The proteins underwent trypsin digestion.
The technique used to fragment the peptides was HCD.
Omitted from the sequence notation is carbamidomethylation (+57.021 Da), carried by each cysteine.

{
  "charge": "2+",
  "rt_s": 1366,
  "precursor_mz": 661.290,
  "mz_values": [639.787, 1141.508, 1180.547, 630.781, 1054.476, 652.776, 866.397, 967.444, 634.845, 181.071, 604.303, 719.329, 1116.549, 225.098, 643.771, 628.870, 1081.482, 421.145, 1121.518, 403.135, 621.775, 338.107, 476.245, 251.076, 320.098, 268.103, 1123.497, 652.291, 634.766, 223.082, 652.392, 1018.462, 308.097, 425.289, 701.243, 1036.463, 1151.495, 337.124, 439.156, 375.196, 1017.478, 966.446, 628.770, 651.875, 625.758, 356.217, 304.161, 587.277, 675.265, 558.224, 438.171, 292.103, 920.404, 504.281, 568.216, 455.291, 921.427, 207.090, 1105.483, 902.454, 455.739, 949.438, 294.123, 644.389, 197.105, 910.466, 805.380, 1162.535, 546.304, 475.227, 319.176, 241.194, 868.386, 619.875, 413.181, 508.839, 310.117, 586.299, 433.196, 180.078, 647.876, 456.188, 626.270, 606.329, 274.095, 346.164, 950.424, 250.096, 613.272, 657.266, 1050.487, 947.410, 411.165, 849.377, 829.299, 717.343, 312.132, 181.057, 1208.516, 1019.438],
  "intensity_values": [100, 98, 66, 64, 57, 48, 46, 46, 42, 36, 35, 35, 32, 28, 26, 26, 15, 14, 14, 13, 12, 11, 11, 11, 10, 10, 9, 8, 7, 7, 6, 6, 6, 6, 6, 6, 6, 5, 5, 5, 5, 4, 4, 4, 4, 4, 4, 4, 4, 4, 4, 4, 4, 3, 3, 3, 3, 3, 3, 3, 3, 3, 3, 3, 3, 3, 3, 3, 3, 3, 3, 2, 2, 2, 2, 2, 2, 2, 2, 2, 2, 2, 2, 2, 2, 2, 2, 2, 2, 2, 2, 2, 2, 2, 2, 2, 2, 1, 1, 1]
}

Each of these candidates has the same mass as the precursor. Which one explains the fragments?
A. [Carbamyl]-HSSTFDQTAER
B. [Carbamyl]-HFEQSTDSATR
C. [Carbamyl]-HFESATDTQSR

A, peptide [Carbamyl]-HSSTFDQTAER. Per candidate, the matched b and y ions number 11 for A, 3 for B and 3 for C.

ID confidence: 99%
Fragment annotation: 304.161 is y2; 375.196 is y3; 476.245 is y4; 604.303 is y5; 719.329 is y6; 866.397 is y7; 967.444 is y8; 1054.476 is y9; 1141.508 is y10; 181.071 is b1; 268.103 is b2; 587.277 is y5-NH3; 849.377 is y7-NH3; 949.438 is y8-H2O; 950.424 is y8-NH3; 1036.463 is y9-H2O; 1123.497 is y10-H2O; 337.124 is b3-H2O; 438.171 is b4-H2O; 652.776 is precursor-NH3++